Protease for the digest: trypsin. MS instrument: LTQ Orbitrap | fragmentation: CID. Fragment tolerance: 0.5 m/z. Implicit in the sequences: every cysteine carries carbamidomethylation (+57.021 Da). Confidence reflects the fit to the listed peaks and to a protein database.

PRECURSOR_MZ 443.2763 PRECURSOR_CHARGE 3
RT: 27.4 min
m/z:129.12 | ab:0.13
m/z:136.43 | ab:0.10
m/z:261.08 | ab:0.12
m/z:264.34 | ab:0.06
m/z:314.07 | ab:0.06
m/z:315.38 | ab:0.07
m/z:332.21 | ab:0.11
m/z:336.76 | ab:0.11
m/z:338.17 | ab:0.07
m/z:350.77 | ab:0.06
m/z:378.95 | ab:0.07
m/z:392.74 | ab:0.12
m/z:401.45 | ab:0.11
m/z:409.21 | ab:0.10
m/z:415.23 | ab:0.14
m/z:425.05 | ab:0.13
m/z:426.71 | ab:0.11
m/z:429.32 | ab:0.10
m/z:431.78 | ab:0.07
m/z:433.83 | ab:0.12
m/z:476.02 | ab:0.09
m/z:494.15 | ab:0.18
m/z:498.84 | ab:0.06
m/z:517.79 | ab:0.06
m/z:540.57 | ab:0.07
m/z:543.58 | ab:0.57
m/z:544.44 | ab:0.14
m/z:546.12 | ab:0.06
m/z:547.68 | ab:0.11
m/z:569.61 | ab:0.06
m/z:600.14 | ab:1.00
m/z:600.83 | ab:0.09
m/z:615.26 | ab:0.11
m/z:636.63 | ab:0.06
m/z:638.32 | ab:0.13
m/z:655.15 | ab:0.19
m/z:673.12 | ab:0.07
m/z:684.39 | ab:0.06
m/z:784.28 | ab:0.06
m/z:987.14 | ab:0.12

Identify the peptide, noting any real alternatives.
KIVWKEVLAGGK (prob. 99%)

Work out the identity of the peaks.
129.12 is y1-18; 261.08 is y3; 314.07 is y4-18; 332.21 is y4; 401.45 is y8(2+); 494.15 is y9(2+); 498.84 is b8(2+); 543.58 is y10(2+); 600.14 is y11(2+); 638.32 is b5-17; 784.28 is b6

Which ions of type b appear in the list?
b6 and b8.

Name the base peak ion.
The peak at m/z 600.14 belongs to y11(2+), i.e. the last 11 residues (IVWKEVLAGGK), charge 2+.

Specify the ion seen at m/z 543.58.
m/z 543.58 is identified as y10(2+), representing the last 10 residues (VWKEVLAGGK), charge 2+.

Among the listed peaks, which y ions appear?
y3, y4, y8, y9, y10 and y11.